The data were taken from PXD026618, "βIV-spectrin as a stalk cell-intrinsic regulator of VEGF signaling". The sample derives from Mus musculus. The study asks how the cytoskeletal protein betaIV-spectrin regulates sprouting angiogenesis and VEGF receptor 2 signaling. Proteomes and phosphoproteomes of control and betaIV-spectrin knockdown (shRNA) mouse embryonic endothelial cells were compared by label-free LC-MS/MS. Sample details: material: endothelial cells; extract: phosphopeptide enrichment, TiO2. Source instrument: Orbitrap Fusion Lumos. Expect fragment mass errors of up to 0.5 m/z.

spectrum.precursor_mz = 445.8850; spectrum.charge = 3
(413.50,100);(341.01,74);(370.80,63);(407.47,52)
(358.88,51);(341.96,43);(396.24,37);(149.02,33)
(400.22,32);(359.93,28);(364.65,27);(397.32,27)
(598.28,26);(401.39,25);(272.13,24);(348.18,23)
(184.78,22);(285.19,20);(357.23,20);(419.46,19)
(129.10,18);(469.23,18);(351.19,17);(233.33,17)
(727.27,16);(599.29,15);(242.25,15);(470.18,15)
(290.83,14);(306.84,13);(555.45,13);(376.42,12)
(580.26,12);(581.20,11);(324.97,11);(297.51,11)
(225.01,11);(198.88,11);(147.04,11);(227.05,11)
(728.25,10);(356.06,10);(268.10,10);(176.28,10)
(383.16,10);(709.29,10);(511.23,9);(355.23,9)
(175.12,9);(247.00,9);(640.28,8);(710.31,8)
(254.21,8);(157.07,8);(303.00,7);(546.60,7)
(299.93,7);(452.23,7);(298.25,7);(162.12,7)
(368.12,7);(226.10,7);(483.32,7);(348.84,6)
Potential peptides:
#1 KRKPEEES[+79.9663]PR | moderate
#2 RKPEEES[+79.9663]PRK | very weak
More than one sequence is compatible with the scan.
Matched peaks for the leading candidate: 175.12 y(1), 272.13 y(2), 285.19 b(2), 157.07 y(1)-H2O, 254.21 y(2)-H2O, 555.45 y(9)-H3PO4^2+, 396.24 b(3)-NH3, 413.50 precursor-H3PO4^3+